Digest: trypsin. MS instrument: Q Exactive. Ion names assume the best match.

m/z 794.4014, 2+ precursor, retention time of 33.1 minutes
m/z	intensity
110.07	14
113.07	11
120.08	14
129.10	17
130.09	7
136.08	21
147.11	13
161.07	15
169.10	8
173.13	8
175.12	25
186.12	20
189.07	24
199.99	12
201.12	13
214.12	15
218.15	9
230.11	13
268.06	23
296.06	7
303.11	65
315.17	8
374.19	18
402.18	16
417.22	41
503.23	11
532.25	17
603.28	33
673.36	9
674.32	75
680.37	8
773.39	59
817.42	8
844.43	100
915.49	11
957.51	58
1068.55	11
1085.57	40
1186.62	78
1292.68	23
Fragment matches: 161.07 a2, 173.13 int. VT-CO, 175.12 y1, 186.12 int. NV-CO, 189.07 b2, 201.12 int. VT, 214.12 int. NV, 230.11 int. TQ, 303.11 b3, 315.17 int. NVT, 374.19 a4, 402.18 b4, 417.22 y3, 503.23 b5, 532.25 y4, 603.28 y5, 674.32 y6, 773.39 y7, 844.43 y8, 957.51 y9, 1068.55 y10-NH3, 1085.57 y10, 1186.62 y11
Peptide: GMNVTQLAVAADNQR
Reliability: 0.99
Chemical formula: C64H110N22O23S; Calculated monoisotopic mass: 1586.7835 Da; Error: +3.0 ppm; Cleavages seen: 12 of 14; Residues whose order the peaks leave open: G1-M2, N13-Q14